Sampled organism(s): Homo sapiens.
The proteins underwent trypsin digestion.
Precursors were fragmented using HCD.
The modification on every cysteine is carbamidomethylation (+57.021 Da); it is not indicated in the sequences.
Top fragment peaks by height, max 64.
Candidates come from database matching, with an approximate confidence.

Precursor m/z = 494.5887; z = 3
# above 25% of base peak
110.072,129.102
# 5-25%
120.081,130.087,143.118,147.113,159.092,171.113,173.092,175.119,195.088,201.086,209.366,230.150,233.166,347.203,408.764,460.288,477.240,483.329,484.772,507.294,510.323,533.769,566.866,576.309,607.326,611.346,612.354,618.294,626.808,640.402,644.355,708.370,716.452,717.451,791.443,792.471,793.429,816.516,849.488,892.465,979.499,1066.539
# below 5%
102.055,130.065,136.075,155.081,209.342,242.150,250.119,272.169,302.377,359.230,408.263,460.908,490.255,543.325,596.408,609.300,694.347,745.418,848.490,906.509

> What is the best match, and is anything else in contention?
TKWSSTFHNFVK
Match probability: 99%

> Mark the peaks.
129.102 y1-H2O+; 110.072 H immonium; 626.808 y10++; 120.081 F immonium; 147.113 y1+; 159.092 W immonium; 618.294 y10-NH3++; 230.150 b2+; 130.087 y1-NH3+; 533.769 y9++; 644.355 y5+; 1066.539 y9+; 979.499 y8+; 892.465 y7+; 507.294 y4+; 490.255 y8++; 460.908 y11+++